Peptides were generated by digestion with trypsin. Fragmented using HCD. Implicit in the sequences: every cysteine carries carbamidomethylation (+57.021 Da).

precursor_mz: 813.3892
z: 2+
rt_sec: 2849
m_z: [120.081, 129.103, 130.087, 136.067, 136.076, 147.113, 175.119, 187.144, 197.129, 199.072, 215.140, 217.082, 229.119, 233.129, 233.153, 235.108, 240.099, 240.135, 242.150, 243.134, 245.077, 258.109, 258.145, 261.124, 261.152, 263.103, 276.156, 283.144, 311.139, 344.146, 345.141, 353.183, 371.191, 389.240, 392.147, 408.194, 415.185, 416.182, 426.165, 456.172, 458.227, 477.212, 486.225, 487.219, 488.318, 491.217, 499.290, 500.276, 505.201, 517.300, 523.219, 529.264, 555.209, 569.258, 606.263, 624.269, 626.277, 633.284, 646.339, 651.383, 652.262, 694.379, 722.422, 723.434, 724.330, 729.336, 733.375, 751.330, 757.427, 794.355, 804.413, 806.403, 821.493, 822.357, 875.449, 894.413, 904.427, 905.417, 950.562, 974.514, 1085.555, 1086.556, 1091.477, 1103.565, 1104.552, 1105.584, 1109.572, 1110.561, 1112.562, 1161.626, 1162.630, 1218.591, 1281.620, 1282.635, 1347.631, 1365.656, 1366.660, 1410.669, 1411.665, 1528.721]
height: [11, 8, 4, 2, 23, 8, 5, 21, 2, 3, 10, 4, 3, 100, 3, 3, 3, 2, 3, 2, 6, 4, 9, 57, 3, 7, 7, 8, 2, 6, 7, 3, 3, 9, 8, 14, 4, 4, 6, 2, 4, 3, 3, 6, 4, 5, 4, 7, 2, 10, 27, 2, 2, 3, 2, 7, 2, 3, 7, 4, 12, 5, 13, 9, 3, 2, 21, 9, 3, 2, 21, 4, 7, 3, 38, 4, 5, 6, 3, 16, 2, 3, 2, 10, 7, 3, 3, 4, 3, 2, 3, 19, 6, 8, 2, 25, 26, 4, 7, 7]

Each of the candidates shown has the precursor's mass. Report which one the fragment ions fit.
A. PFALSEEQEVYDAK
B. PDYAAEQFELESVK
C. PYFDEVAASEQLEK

C (PYFDEVAASEQLEK). b and y ions matched in the spectrum: 2 for A, 2 for B and 18 for C.

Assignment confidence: high
Ion assignments: 233.13 [a2] | 261.12 [b2] | 875.45 [y8] | 523.22 [b4] | 1366.66 [y12+i] | 1365.66 [y12] | 136.08 [Y immonium] | 804.41 [y7] | 733.38 [y6] | 1218.59 [y11] | 974.51 [y9] | 408.19 [b3] | 652.26 [b5] | 120.08 [F immonium] | 1103.57 [y10] | 215.14 [LE-CO internal] | 517.30 [y4] | 258.15 [y2-H2O] | 751.33 [b6] | 389.24 [y3] | 283.14 [YF-CO internal] | 392.15 [FDE internal] | 129.10 [y1-H2O] | 147.11 [y1] | 276.16 [y2] | 646.34 [y5] | 624.27 [a5] | 1528.72 [y13] | 500.28 [y4-NH3] | 345.14 [SEQ internal] | 263.10 [FD internal] | 344.15 [DEV internal] | 245.08 [DE internal] | 426.17 [YFD internal] | 491.22 [FDEV internal] | 130.09 [y1-NH3] | 458.23 [SEQL internal] | 499.29 [y4-H2O] | 217.08 [SE internal] | 258.11 [EQ internal] | 415.19 [DEVA internal] | 353.18 [EQL-H2O internal] | 371.19 [EQL internal] | 235.11 [FD-CO internal] | 199.07 [SE-H2O internal] | 1086.56 [y10-H2O+i] | 229.12 [EV internal] | 240.10 [EQ-H2O internal] | 242.15 [QL internal] | 1347.63 [y12-H2O] | 1085.56 [y10-H2O] | 555.21 [YFDE internal] | 1091.48 [b10-H2O] | 243.13 [LE internal] | 311.14 [YF internal]